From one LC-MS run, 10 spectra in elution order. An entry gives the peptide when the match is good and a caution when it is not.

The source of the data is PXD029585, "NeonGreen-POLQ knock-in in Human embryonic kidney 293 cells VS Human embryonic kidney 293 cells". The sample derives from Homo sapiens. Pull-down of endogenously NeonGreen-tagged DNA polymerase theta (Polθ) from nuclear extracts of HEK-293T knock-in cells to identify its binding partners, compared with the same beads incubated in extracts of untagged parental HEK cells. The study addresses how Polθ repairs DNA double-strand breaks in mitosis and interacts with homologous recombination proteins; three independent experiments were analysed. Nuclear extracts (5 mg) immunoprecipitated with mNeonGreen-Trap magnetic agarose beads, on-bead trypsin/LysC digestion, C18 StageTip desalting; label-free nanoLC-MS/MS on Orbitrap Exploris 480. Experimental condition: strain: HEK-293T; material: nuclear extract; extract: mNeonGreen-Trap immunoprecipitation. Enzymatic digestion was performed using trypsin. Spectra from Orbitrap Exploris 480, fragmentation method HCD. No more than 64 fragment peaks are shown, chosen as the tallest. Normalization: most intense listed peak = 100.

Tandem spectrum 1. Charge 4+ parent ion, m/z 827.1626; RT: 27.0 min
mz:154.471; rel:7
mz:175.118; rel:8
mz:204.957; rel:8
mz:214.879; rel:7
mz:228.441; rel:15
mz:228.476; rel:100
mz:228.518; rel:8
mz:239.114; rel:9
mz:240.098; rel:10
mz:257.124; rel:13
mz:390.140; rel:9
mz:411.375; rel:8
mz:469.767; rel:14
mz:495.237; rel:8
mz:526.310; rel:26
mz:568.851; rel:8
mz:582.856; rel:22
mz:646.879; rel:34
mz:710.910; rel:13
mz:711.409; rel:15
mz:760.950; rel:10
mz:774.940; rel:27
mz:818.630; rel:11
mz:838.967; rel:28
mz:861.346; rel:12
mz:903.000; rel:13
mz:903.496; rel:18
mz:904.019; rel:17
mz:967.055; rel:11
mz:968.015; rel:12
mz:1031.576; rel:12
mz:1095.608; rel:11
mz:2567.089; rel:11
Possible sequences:
- RRQQQQLLIQQQQQQQQQQTQQNHM(ox)S	0.90
Matched peaks: [(390.14, "y3+"), (861.35, "y7+"), (469.77, "b7++"), (526.31, "b8++"), (582.86, "b9++"), (646.88, "b10++"), (710.91, "b11++"), (774.94, "b12++"), (838.97, "b13++"), (903.00, "b14++"), (711.41, "b11++ 13C"), (903.50, "b14++ 13C")]

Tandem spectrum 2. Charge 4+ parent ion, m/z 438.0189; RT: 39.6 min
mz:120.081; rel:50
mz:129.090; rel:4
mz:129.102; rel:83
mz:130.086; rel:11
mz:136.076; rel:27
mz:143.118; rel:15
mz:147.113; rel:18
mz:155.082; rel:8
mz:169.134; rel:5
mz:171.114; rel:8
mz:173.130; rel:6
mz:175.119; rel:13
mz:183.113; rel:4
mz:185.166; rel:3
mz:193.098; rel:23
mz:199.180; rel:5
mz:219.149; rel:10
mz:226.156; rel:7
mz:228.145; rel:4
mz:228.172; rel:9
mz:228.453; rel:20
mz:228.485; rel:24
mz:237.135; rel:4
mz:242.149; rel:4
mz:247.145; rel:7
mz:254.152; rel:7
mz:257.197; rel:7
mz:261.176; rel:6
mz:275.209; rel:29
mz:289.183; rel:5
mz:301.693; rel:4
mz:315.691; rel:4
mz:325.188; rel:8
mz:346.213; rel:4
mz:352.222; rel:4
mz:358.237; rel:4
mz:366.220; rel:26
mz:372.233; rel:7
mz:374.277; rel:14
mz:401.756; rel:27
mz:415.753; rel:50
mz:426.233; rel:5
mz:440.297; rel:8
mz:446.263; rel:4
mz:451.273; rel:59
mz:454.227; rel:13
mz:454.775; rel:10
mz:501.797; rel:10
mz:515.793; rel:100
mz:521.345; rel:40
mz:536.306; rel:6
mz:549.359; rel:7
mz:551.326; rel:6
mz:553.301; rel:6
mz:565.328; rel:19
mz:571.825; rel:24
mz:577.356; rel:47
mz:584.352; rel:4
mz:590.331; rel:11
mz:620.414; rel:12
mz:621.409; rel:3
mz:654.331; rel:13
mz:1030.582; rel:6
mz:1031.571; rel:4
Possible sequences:
- ARLVHPGVAEVVFVKK	0.99
Matched peaks: [(147.11, "y1+"), (275.21, "y2+"), (374.28, "y3+"), (521.35, "y4+"), (261.18, "y4++"), (620.41, "y5+"), (228.15, "b2+"), (440.30, "b4+"), (577.36, "b5+"), (289.18, "b5++"), (366.22, "b7++"), (415.75, "b8++"), (451.27, "b9++"), (1030.58, "b10+"), (515.79, "b10++"), (565.33, "b11++"), (129.10, "y1-H2O+"), (130.09, "y1-NH3+"), (257.20, "y2-H2O+"), (549.36, "a5+"), (143.12, "int(VA-CO)"), (155.08, "int(PG)"), (171.11, "int(VA)"), (219.15, "int(VF-CO)"), (228.17, "int(VK)"), (237.14, "int(VH)"), (247.15, "int(VF)"), (254.15, "int(PGV)"), (325.19, "int(PGVA)"), (346.21, "int(VVF)"), (454.23, "int(PGVAE)"), (553.30, "int(PGVAEV)"), (120.08, "immonium F")]

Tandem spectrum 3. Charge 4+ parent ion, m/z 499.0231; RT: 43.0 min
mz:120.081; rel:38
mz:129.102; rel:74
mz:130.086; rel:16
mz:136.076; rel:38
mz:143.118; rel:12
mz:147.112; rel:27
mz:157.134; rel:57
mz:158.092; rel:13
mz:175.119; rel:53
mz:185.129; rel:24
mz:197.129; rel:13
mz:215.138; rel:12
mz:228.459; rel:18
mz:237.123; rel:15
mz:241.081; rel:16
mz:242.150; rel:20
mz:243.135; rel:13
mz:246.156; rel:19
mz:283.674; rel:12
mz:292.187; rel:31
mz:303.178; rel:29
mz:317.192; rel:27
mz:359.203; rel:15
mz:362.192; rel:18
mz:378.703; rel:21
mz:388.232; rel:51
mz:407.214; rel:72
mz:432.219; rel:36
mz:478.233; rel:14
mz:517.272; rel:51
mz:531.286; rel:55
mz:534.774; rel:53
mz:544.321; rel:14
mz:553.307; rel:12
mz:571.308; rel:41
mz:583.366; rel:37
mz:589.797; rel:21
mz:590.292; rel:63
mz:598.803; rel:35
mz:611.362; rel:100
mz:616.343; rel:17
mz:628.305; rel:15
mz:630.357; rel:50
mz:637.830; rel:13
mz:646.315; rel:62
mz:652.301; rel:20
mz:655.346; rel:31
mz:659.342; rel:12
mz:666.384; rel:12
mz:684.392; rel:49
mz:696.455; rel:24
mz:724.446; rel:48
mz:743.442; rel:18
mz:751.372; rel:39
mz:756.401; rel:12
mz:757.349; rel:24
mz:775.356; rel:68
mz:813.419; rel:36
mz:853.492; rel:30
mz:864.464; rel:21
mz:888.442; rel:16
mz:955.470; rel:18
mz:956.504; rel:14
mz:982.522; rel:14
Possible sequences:
- KLEAELLQIEERHQEK	0.90
Matched peaks: [(147.11, "y1+"), (478.23, "y7++"), (534.77, "y8++"), (598.80, "y9++"), (655.35, "y10++"), (571.31, "b5+"), (684.39, "b6+"), (129.10, "y1-H2O+"), (130.09, "y1-NH3+"), (589.80, "y9-H2O++"), (590.29, "y9-NH3++"), (666.38, "b6-H2O+")]

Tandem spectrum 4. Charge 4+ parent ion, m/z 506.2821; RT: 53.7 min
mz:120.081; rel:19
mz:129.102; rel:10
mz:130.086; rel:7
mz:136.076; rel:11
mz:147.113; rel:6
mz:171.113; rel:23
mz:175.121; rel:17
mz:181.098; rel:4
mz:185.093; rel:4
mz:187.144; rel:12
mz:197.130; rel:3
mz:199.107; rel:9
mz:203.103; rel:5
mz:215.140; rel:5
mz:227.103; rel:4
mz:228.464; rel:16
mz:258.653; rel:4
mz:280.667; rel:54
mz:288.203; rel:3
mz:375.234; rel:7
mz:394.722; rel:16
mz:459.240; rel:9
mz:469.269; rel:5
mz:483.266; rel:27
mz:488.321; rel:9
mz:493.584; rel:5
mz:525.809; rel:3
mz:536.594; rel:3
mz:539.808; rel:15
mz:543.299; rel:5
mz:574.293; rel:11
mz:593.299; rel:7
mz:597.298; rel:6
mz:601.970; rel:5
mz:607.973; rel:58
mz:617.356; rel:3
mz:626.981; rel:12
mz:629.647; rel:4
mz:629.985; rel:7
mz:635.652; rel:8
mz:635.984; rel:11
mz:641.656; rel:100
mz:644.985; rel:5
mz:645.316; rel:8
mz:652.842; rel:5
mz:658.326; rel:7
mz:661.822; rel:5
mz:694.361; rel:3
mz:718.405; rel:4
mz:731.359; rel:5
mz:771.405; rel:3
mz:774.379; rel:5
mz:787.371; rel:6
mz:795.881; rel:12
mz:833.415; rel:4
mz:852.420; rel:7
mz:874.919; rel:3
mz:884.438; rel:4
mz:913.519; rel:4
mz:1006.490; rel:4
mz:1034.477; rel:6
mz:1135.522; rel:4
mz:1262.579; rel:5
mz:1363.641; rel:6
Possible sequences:
- RRQQPGIELPETELSLR	0.90
Matched peaks: [(175.12, "y1+"), (288.20, "y2+"), (375.23, "y3+"), (488.32, "y4+"), (617.36, "y5+"), (718.41, "y6+"), (483.27, "b8++"), (539.81, "b9++")]

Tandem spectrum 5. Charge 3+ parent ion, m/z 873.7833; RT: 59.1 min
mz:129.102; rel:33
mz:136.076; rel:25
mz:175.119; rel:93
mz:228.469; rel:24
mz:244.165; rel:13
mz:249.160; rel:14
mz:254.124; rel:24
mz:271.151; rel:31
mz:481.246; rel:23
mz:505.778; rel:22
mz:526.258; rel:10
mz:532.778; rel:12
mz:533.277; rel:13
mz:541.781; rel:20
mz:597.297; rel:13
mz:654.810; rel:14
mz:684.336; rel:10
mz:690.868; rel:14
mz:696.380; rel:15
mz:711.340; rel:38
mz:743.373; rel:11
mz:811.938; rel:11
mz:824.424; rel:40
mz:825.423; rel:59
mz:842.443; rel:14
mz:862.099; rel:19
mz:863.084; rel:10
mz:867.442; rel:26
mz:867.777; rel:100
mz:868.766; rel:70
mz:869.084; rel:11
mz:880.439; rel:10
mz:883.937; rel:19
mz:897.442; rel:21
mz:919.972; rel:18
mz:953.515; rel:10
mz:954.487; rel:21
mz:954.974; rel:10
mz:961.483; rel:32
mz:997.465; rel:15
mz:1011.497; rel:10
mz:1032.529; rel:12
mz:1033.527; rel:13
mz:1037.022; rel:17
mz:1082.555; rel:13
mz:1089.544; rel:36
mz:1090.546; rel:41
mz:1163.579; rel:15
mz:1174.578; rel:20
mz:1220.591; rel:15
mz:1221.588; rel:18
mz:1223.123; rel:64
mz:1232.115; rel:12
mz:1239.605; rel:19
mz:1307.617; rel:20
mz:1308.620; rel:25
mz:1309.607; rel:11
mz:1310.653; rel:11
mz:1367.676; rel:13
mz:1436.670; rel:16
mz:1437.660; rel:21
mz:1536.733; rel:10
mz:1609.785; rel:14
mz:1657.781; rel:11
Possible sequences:
- YLNRFSSELEQIELHNSIRDR	0.90
Matched peaks: [(175.12, "y1+"), (505.78, "y8++"), (690.87, "y11++"), (811.94, "y13++"), (919.97, "y15++"), (1037.02, "y17++"), (997.47, "b8+"), (1239.61, "b10+"), (1367.68, "b11+"), (684.34, "b11++"), (1609.79, "b13+"), (1223.12, "b20++"), (743.37, "y6-NH3+"), (880.44, "y7-NH3+"), (867.44, "y14-H2O++"), (954.49, "y16-H2O++"), (954.97, "y16-NH3++"), (1163.58, "y19-NH3++"), (1221.59, "b10-H2O+"), (249.16, "a2+"), (867.78, "prec-H2O+++"), (136.08, "immonium Y")]
Looks chimeric with: NRPGSALEKEVESMGAHLNAYSTR (3+), giving b2+ 271.15, y5+ 597.30, b7+ 696.38, y6+ 711.34, y7+ 824.42, b8+ 825.42, b9+ 953.52, y8+ 961.48, y9+ 1032.53, b10+ 1082.56, y10+ 1089.54, y11+ 1220.59, y12+ 1307.62

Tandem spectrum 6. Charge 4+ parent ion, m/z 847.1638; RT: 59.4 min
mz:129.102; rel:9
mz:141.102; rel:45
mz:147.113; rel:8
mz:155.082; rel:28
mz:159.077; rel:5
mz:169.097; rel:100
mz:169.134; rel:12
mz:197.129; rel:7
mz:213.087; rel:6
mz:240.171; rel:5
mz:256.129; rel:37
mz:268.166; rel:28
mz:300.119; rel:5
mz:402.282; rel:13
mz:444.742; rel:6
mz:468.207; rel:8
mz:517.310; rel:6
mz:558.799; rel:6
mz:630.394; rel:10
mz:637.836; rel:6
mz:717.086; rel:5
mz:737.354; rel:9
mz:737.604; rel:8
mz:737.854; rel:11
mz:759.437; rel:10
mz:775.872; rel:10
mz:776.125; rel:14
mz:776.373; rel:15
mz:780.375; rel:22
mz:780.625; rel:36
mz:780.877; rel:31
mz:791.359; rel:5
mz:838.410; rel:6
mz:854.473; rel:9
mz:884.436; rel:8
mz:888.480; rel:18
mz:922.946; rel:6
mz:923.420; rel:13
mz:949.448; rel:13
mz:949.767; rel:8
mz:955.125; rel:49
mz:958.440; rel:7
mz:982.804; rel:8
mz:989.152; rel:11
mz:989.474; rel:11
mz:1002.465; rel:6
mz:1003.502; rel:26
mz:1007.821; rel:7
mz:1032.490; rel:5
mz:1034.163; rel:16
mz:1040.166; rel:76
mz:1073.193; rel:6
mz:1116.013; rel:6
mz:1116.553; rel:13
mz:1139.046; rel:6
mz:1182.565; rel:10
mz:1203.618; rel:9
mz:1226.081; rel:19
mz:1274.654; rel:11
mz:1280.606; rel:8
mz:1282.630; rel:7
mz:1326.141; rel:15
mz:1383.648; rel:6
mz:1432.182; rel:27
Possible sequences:
- APVPGTPDSLSSGSSRDVQGTDASLDEELDRVK	0.99
Matched peaks: [(147.11, "y1+"), (402.28, "y3+"), (517.31, "y4+"), (630.39, "y5+"), (759.44, "y6+"), (888.48, "y7+"), (444.74, "y7++"), (1003.50, "y8+"), (558.80, "y9++"), (1203.62, "y10+"), (1274.65, "y11+"), (637.84, "y11++"), (838.41, "y15++"), (1139.05, "y21++"), (1182.57, "y22++"), (1226.08, "y23++"), (1282.63, "y24++"), (1326.14, "y25++"), (884.44, "y25+++"), (1383.65, "y26++"), (1432.18, "y27++"), (955.13, "y27+++"), (1007.82, "y29+++"), (1040.17, "y30+++"), (780.38, "y30++++"), (1073.19, "y31+++"), (169.10, "b2+"), (268.17, "b3+"), (129.10, "y1-H2O+"), (737.35, "y13-NH3++"), (141.10, "a2+"), (240.17, "a3+"), (155.08, "int(PG)"), (159.08, "int(GT)"), (169.13, "int(PV-CO)"), (197.13, "int(PV)"), (213.09, "int(PD)"), (256.13, "int(PGT)"), (300.12, "int(PDS)"), (468.21, "int(PGTPD)"), (737.85, "y13-NH3++ 13C"), (780.63, "y30++++ 13C"), (780.88, "y30++++ 13C2")]

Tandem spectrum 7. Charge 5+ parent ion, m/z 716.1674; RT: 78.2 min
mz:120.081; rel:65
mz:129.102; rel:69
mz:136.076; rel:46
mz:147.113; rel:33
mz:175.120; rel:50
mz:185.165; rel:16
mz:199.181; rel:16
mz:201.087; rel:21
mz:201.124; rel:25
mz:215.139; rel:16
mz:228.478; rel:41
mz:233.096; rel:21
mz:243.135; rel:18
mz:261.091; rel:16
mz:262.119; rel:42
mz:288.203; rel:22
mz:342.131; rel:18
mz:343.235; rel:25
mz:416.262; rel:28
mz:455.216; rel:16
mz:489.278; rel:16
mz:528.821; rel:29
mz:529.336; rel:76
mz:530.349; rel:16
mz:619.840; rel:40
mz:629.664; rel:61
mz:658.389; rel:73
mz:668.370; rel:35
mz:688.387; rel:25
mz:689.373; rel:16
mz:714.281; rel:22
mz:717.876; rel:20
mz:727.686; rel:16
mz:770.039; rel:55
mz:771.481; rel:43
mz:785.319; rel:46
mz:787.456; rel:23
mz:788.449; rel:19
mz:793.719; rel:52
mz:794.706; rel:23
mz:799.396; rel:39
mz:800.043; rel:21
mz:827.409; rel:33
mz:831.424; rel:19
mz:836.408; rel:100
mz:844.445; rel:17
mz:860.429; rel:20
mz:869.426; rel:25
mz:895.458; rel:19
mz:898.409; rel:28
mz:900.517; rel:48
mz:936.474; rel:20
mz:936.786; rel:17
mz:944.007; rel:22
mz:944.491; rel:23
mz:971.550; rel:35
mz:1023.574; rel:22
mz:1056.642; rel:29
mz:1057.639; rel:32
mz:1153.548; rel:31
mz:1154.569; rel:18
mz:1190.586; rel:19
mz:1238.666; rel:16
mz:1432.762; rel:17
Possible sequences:
- KVEELQACVETARQEQHEAQAQVAELELQLR	0.90
Matched peaks: [(175.12, "y1+"), (288.20, "y2+"), (416.26, "y3+"), (658.39, "y5+"), (771.48, "y6+"), (900.52, "y7+"), (971.55, "y8+"), (770.04, "b20+++"), (793.72, "b21+++"), (836.41, "b22+++"), (869.43, "b23+++")]

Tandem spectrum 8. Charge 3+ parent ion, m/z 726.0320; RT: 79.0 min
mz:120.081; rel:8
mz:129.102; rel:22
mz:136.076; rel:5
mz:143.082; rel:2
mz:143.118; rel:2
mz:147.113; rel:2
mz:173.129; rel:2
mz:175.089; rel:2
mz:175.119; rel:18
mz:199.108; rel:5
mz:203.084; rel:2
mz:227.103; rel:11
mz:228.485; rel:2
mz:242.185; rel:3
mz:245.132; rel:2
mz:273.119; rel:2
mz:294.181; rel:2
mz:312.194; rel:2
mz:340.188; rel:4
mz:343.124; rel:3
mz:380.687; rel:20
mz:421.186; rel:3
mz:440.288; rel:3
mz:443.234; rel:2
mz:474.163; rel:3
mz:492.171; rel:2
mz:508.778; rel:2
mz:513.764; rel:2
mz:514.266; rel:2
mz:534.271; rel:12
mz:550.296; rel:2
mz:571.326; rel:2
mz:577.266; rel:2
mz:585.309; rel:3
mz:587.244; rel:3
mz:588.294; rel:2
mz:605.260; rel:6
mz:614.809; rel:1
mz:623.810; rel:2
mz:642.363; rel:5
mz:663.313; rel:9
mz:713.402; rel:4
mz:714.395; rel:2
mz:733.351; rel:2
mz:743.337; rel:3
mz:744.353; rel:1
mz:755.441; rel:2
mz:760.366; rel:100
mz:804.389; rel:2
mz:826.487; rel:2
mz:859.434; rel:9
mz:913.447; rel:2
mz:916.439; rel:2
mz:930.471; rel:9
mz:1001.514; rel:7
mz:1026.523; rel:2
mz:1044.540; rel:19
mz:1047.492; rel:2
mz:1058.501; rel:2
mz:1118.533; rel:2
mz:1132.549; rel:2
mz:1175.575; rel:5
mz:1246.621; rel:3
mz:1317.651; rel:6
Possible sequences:
- GDTSMLKPTLMAAVPEIMDR	0.99
Matched peaks: [(175.12, "y1+"), (421.19, "y3+"), (534.27, "y4+"), (663.31, "y5+"), (760.37, "y6+"), (380.69, "y6++"), (859.43, "y7+"), (930.47, "y8+"), (1001.51, "y9+"), (1132.55, "y10+"), (492.17, "b5+"), (605.26, "b6+"), (733.35, "b7+"), (1044.54, "b10+"), (1175.58, "b11+"), (588.29, "b11++"), (1246.62, "b12+"), (623.81, "b12++"), (1317.65, "b13+"), (273.12, "y2-NH3+"), (743.34, "y6-NH3+"), (343.12, "b4-H2O+"), (474.16, "b5-H2O+"), (587.24, "b6-H2O+"), (913.45, "b9-H2O+"), (1026.52, "b10-H2O+"), (513.76, "b10-H2O++"), (614.81, "b12-H2O++"), (577.27, "a6+"), (143.08, "int(AA)"), (175.09, "int(MA-CO)"), (199.11, "int(PT)"), (203.08, "int(MA)"), (227.10, "int(PE)"), (242.19, "int(LK)"), (245.13, "int(ML)"), (294.18, "int(PTL-H2O)"), (312.19, "int(PTL)"), (340.19, "int(PEI)"), (440.29, "int(LKPT)"), (443.23, "int(PTLM)"), (514.27, "int(PTLMA)"), (585.31, "int(PTLMAA)")]

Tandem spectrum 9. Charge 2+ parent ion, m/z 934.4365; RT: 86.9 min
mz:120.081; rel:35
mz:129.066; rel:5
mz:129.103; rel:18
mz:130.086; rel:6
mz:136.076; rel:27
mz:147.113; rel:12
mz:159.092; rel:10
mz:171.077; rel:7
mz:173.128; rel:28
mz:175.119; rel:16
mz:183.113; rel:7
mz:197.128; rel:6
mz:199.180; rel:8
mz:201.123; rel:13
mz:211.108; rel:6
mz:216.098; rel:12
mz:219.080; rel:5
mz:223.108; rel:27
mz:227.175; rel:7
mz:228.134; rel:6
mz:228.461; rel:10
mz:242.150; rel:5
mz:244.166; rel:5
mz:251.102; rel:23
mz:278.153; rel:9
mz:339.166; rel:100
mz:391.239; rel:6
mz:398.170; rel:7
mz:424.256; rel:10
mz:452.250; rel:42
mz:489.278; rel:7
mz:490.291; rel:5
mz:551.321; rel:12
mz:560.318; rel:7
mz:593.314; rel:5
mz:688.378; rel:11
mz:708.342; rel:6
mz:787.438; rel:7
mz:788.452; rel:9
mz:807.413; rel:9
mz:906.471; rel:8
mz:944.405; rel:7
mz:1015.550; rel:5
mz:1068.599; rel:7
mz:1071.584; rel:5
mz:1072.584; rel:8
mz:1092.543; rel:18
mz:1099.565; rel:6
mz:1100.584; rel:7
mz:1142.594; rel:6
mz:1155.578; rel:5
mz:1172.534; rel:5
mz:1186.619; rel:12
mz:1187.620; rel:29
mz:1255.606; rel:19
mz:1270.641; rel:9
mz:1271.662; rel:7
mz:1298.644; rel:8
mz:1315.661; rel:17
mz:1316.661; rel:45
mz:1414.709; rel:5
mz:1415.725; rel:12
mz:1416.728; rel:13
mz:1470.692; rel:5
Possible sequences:
- SYFSQYGEVVDCVIMK	0.99
Matched peaks: [(147.11, "y1+"), (278.15, "y2+"), (391.24, "y3+"), (593.31, "y5+"), (708.34, "y6+"), (807.41, "y7+"), (906.47, "y8+"), (1092.54, "y10+"), (1255.61, "y11+"), (1470.69, "y13+"), (251.10, "b2+"), (398.17, "b3+"), (129.10, "y1-H2O+"), (130.09, "y1-NH3+"), (223.11, "a2+"), (120.08, "immonium F"), (136.08, "immonium Y")]

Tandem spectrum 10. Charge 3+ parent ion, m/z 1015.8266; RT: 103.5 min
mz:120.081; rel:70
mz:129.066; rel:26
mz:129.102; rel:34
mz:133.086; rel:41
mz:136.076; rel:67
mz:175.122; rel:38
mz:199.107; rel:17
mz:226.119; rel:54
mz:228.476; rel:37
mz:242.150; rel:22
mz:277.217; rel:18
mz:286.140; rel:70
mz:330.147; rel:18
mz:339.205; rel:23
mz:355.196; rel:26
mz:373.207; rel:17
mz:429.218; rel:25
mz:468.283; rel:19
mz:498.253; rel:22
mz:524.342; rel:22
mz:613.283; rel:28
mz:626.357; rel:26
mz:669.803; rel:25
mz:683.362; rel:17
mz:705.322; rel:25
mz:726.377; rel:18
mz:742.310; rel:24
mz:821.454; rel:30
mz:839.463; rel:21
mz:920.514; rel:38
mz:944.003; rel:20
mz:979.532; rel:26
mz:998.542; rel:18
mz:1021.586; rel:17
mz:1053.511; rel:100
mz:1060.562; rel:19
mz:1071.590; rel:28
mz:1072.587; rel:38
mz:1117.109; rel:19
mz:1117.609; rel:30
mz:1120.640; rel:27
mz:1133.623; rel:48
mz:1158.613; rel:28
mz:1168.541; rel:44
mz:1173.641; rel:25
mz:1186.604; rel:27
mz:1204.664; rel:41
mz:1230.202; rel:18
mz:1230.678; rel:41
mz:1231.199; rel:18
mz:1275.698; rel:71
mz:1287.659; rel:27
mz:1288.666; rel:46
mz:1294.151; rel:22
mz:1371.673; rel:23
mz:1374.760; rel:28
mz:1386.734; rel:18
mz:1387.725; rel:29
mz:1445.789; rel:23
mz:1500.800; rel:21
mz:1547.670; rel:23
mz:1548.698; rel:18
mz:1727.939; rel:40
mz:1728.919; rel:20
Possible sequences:
- SALTIQFIQSYFVTDYDPTIEDSYTK	0.60
Matched peaks: [(498.25, "y4+"), (613.28, "y5+"), (1053.51, "y9+"), (1168.54, "y10+"), (1547.67, "y13+"), (373.21, "b4+"), (129.10, "y1-H2O+"), (355.20, "b4-H2O+"), (468.28, "b5-H2O+"), (1071.59, "b10-H2O+"), (120.08, "immonium F"), (136.08, "immonium Y"), (1072.59, "b10-H2O+ 13C")]